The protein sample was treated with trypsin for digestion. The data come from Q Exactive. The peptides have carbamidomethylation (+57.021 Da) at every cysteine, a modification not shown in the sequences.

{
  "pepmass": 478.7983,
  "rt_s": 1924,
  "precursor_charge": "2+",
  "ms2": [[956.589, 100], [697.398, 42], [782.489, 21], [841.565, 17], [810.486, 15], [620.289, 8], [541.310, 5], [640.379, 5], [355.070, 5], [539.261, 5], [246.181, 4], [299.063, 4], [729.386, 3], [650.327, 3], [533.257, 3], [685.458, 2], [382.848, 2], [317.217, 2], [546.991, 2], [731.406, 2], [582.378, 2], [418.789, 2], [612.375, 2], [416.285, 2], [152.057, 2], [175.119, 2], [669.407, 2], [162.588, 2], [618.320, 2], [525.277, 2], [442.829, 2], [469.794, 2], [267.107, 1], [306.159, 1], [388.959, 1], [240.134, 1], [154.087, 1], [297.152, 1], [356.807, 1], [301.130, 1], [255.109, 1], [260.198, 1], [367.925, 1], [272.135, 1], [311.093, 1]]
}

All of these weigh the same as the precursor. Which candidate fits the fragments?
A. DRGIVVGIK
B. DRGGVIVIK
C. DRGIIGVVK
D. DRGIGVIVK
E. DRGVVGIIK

Option A. Count of matched b and y ions: 10 for A, 6 for B, 5 for C, 5 for D and 6 for E.

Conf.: 99%
Matched peaks: parent at 956.59; b7 at 697.40; a8 at 782.49; y8 at 841.57; b8 at 810.49; b5 at 541.31; b6 at 640.38; y7 at 685.46; y3 at 317.22; y4 at 416.29; a7 at 669.41; parent-H2O²⁺ at 469.79; b2-NH3 at 255.11; y2 at 260.20; b2 at 272.14